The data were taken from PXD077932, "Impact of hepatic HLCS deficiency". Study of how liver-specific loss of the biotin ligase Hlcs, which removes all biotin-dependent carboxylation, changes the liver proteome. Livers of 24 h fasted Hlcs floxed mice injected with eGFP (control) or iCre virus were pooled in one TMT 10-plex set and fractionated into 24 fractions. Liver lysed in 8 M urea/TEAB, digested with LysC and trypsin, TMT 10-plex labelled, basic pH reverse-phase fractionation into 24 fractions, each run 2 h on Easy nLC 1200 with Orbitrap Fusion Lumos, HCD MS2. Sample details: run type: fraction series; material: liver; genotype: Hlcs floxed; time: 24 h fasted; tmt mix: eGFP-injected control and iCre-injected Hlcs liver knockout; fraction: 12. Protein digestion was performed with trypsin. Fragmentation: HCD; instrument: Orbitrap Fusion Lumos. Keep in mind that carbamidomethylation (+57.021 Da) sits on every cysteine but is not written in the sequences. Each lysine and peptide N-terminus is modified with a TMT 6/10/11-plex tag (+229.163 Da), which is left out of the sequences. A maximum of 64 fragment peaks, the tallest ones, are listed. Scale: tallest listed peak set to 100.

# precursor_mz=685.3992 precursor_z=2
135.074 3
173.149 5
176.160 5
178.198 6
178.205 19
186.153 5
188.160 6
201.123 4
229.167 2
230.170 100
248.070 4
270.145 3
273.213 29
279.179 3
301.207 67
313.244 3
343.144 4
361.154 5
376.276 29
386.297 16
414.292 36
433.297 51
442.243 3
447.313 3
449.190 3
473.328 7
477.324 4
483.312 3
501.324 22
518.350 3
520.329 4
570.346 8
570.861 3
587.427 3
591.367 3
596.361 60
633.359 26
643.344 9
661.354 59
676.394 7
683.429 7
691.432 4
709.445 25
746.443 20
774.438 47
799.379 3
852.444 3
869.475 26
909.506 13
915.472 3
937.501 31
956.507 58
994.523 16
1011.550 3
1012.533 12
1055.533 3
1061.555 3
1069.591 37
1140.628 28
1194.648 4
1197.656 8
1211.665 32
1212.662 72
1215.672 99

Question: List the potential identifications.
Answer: ALSCLYGK - secure

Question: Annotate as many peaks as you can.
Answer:
y1 376.276
y2 433.297
y3 596.361
y4 709.445
y5 869.475
y6 956.507
y7 1069.591
b1 301.207
b2 414.292
b3 501.324
b4 661.354
b5 774.438
b6 937.501
b7 994.523
y4-H2O 691.432
y5-NH3 852.444
b3-H2O 483.312
b4-H2O 643.344
a1 273.213
a2 386.297
a3 473.328
a4 633.359
a5 746.443
a6 909.506
prec-H2O(2+) 676.394
internal LS 201.123
internal SC 248.070
internal LSC-H2O 343.144
internal LSC 361.154
whole tag 230.170

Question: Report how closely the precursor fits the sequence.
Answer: Using the theoretical m/z of 685.3993, one obtains an error of -0.2 ppm.

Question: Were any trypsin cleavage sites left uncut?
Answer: Zero missed sites.

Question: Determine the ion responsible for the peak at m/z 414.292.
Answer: Assignment for m/z 414.292: b2, i.e. the first 2 residues (AL), charge 1+.

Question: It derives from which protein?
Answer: Kynurenine--oxoglutarate transaminase 3 (Kyat3, Q71RI9), residues 110 to 117.